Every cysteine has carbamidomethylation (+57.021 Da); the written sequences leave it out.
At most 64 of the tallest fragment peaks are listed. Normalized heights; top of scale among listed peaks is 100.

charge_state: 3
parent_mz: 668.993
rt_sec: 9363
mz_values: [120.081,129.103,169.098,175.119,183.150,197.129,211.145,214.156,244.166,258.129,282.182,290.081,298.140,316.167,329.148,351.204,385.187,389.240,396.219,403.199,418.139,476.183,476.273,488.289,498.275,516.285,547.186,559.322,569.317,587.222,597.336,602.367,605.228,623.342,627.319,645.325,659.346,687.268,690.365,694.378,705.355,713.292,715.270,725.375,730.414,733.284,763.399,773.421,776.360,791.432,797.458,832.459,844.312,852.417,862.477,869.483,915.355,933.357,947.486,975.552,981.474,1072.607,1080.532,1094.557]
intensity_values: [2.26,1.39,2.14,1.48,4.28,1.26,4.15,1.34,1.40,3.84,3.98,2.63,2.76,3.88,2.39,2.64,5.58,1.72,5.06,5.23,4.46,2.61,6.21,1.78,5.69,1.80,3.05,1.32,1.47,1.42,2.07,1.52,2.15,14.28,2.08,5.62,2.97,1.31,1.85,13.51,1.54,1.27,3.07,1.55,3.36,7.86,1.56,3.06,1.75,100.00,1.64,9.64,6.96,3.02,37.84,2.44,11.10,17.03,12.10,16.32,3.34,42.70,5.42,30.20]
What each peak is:
120.081	F immonium
129.103	y1-H2O
169.098	internal AP
183.150	internal PL-CO
211.145	internal PL
282.182	internal APL
290.081	internal CE
298.140	b3-H2O
316.167	internal PAF
329.148	internal QEA
389.240	y3
396.219	y7^2
403.199	internal PAFS
418.139	internal CEQ
476.183	b4
476.273	y4
516.285	internal PAFSI
547.186	internal CEQE
605.228	b5
623.342	y5
645.325	internal PAFSIE
694.378	y6
715.270	b6-H2O
733.284	b6
773.421	y7-H2O
791.432	y7
844.312	b7-H2O
862.477	y8
915.355	b8-H2O
933.357	b8
975.552	y9
1072.607	y10
Candidate: DSLCEQEAPLAPAFSIEK (confidence 0.99)
Formula: C87H137N21O31S
Calculated mass: 2003.9510 Da
Bond coverage: 11 of 17
From protein: SAG-related sequence protein SRS48Q (TGVEG_442290, V4Z6T0)
Location: 90-107
Residues the ladder does not order: D1-C4, E7-A8, I16-K18

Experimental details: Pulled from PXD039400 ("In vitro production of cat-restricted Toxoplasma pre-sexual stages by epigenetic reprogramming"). Species listed for the study: Homo sapiens and Toxoplasma gondii RH. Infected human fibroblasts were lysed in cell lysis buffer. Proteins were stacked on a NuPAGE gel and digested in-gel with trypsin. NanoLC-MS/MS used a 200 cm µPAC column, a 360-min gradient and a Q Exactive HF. Experimental condition: strain: RH AP2XII-1 mAID / AP2XI-2 mAID; material: infected human foreskin fibroblast cells; genotype: AP2XII-1 and AP2XI-2 conditional double knockdown (auxin-inducible degron); treatment: indole-3-acetic acid (AP2 depletion); time: 48 h; medium: DMEM with 10% fetal bovine serum. Protease for the digest: trypsin. The instrument in this experiment was Q Exactive HF.